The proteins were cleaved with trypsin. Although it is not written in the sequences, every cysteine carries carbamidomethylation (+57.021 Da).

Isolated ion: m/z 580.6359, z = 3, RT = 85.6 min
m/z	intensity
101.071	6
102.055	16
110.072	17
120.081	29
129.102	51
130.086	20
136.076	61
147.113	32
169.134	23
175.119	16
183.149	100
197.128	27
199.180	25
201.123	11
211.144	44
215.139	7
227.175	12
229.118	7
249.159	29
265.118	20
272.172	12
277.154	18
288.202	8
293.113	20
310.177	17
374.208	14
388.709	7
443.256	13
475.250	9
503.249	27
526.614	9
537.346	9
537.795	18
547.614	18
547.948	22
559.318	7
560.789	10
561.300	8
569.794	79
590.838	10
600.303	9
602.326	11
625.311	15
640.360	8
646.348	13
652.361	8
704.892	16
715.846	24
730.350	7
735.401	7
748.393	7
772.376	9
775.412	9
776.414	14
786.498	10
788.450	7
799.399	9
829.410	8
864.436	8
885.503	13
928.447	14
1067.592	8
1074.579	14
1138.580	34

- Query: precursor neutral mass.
  1738.886 Da. Working: subtract the proton mass 1.00728 from the m/z, then multiply by 3.

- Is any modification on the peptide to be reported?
  Yes, the peptide is modified: oxidation on M9.

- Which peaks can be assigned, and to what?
  147.11: y1, 310.18: y2, 537.35: y4, 652.36: y5, 799.40: y6, 928.45: y7, 1138.58: y9, 569.79: y9++, 715.85: y11++, 547.61: y13+++, 197.13: b2, 602.33: b5, 129.10: y1-H2O, 130.09: y1-NH3, 735.40: y6-CH4SO, 1074.58: y9-CH4SO, 537.80: y9-CH4SO++, 560.79: y9-H2O++, 625.31: y10-H2O++, 169.13: a2, 374.21: internal-PIY, 503.25: internal-PIYE, 600.30: internal-PIYEP, 102.06: Imm-E, 136.08: Imm-Y, 547.95: y13+++ 13C

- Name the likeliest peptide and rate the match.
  {"VPIYEPLEM[Oxidation]DKVYK": 0.99}